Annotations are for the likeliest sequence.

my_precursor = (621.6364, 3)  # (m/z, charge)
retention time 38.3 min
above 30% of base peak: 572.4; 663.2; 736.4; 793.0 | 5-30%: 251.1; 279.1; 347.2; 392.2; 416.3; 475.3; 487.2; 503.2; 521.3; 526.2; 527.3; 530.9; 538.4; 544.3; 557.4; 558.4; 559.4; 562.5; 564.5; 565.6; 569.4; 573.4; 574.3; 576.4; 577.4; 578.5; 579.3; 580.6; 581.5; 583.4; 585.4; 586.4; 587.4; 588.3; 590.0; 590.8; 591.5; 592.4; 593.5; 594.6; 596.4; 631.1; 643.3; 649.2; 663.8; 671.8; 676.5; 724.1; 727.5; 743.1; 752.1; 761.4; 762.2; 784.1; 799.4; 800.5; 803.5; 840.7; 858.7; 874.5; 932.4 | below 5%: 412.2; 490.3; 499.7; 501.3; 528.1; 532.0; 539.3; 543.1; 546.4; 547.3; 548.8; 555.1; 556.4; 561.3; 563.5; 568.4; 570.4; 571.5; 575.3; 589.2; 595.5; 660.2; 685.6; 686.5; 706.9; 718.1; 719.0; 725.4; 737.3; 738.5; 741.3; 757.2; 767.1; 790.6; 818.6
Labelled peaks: {"416.3": "y4", "544.3": "y5", "643.3": "y6", "803.5": "y7", "932.4": "y8", "559.4": "y10++", "671.8": "y12++", "736.4": "y13++", "793.0": "y14++", "279.1": "b2", "392.2": "b3", "521.3": "b4", "649.2": "b5", "799.4": "b14-H2O++", "251.1": "a2", "530.9": "b9++ or y9++"}
Peptide candidates:
  N(deam)YLEQPGKEC(cam)VQPATK: 98%
PTMs: deamidation on N1 and carbamidomethylation on C10; Chemical formula: C80H127N21O28S; Bond coverage: 10 of 15; Protein match: Sarcoplasmic/endoplasmic reticulum calcium ATPase 2 (Atp2a2, O55143); Protein positions: 989-1004; Species: Mus musculus

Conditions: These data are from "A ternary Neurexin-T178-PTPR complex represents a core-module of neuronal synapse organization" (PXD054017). The study's record names Mus musculus and Rattus norvegicus. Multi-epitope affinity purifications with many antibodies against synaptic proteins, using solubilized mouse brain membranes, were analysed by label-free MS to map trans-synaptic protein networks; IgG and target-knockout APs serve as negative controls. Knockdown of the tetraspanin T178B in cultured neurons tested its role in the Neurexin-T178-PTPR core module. The sample: material: brain membrane fraction; treatment: affinity purification with anti-NXPH3; method: Orbitrap Elite, CID top10. The protein sample was treated with trypsin for digestion. The peptide ions were fragmented by CID. Low-resolution MS/MS; allow 0.5 m/z on fragment masses.